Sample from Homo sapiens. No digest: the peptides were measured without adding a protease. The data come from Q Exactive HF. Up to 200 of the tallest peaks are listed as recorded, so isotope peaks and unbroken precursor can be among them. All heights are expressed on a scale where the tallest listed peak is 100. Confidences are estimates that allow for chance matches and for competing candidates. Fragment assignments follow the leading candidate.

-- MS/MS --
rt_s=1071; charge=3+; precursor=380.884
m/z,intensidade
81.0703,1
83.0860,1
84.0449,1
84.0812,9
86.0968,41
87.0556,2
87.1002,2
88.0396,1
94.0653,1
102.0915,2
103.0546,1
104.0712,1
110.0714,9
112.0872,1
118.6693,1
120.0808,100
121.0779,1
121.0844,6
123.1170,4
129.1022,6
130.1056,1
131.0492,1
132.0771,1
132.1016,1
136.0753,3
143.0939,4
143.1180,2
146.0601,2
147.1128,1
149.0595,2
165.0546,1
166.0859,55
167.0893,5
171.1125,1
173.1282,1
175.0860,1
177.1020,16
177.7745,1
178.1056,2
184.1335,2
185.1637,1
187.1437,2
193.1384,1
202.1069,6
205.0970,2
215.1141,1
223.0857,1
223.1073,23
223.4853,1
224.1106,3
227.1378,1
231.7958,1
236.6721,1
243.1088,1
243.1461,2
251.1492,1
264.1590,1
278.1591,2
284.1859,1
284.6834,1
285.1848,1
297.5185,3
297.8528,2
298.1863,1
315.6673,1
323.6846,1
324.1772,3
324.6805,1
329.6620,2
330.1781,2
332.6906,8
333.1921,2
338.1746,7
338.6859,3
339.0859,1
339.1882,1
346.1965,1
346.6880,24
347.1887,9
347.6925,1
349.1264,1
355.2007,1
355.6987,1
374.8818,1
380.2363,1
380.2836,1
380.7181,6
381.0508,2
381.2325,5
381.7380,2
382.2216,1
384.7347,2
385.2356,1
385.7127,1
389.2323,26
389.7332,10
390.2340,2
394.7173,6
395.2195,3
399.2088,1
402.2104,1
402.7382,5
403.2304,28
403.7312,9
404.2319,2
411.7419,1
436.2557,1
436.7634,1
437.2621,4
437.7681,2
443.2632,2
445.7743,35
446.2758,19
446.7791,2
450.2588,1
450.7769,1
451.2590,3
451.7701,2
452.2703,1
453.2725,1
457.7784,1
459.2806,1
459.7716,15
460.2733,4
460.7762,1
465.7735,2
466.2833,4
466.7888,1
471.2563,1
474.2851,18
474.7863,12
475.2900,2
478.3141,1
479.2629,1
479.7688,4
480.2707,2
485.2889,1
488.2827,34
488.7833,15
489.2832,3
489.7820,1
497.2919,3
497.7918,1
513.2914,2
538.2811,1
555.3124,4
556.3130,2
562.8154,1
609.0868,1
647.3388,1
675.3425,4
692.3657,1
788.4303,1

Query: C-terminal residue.
Phenylalanine (F).

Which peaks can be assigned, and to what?
84.04 is imm. Q-NH3, 86.10 is imm. L/I, 87.06 is a1+, 87.10 is imm. L/I M+1, 110.07 is imm. H, 112.09 is imm. R-NH3, 120.08 is imm. F, 121.08 is imm. F M+1, 143.12 is internal LG-CO, 166.09 is y1+, 167.09 is y1+ M+1, 171.11 is internal LG, 205.10 is y2-H2O+, 215.11 is a2+, 223.11 is y2+, 224.11 is y2+ M+1, 243.11 is b2+, 251.15 is internal HL, 278.16 is b4++, 338.17 is b5-NH3++, 346.69 is b5++, 347.19 is b5++ M+1, 347.69 is b5++ M+2, 374.88 is parent-H2O+++, 394.72 is b6-NH3++, 395.22 is b6-NH3++ M+1, 399.21 is b3+, 403.23 is b6++, 403.73 is b6++ M+1, 404.23 is b6++ M+2, 451.26 is b7-NH3++, 459.77 is b7++, 460.27 is b7++ M+1, 460.78 is b7++ M+2, 479.77 is b8-NH3++, 480.27 is b8-NH3++ M+1, 488.28 is b8++, 488.78 is b8++ M+1, 489.28 is b8++ M+2, 489.78 is b8++ M+3, 538.28 is b4-NH3+, 555.31 is b4+, 556.31 is b4+ M+1, 675.34 is b5-NH3+, 692.37 is b5+, 788.43 is b6-NH3+

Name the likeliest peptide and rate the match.
NQRRHLLGF, probability 99%

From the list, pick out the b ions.
b2, b3, b4, b5, b6, b7 and b8.

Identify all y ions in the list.
y1 and y2.

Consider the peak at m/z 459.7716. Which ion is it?
The identity of the m/z 459.7716 peak is b7++: the first 7 residues (NQRRHLL), charge 2+.

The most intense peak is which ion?
m/z 120.0808 corresponds to imm. F, i.e. the immonium ion of phenylalanine.